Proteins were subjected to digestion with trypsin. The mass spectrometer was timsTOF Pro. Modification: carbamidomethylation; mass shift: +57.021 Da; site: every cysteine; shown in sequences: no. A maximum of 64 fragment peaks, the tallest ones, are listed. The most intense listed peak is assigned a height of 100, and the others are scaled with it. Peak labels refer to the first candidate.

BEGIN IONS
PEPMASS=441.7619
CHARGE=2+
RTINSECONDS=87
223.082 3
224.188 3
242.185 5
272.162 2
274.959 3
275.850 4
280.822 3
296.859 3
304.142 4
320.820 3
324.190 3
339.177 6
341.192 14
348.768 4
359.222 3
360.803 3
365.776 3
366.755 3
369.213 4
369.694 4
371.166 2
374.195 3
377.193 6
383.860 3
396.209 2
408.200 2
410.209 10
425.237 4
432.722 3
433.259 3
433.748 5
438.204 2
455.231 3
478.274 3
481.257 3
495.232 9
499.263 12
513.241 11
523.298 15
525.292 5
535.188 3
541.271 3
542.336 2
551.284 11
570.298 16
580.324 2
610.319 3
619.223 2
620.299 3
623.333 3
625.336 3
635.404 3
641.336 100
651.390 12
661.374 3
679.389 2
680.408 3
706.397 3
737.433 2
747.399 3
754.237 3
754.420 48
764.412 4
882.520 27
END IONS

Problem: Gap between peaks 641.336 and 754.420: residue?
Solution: The gap amounts to 113.084; the matching residue is leucine or isoleucine (L/I) at residue mass 113.084.

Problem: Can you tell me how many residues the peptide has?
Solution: Its length is 9 residues.

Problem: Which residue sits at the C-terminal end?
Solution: It is lysine (K).

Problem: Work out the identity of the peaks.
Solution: 242.185 b(2)+; 341.192 y(3)+; 481.257 y(5)-H2O+; 499.263 y(5)+; 570.298 y(6)+; 641.336 y(7)+; 651.390 a(7)+; 661.374 b(7)-H2O+; 679.389 b(7)+; 754.420 y(8)+; 882.520 parent+

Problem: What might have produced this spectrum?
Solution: KLAASAHGK (almost certain, 99%)

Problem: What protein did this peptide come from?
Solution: Cell cycle transcriptional regulator CtrA (ctrA, B8H358), residues 200 to 208.

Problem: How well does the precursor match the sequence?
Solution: The computed m/z is 441.7614; the error is therefore +1.1 ppm.

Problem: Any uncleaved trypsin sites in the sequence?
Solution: Missed after K1; count 1.

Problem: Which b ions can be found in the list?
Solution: b2 and b7.